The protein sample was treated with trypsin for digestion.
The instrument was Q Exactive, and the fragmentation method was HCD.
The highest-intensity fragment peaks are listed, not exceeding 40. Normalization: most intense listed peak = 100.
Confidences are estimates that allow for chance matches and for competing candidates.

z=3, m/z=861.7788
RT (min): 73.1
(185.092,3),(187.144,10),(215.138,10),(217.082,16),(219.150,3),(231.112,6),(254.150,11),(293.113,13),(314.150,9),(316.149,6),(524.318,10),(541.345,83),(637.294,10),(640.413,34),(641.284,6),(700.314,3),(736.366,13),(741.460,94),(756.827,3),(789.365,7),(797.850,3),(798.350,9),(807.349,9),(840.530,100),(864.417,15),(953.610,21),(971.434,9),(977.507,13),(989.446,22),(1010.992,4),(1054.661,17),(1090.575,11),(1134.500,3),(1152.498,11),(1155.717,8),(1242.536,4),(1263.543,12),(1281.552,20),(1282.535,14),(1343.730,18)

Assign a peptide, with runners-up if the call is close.
LTGTESEAAEYEFTTLVTVPGVIR, probability 99%

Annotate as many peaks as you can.
187.144 = a2+; 215.138 = b2+; 217.082 = int. ES; 254.150 = b3-H2O+; 293.113 = int. EY; 524.318 = y5-NH3+; 541.345 = y5+; 640.413 = y6+; 700.314 = b7-H2O+; 741.460 = y7+; 789.365 = b8+; 840.530 = y8+; 953.610 = y9+; 971.434 = b10-H2O+; 989.446 = b10+; 1054.661 = y10+; 1134.500 = b11-H2O+; 1152.498 = b11+; 1155.717 = y11+; 1263.543 = b12-H2O+; 1281.552 = b12+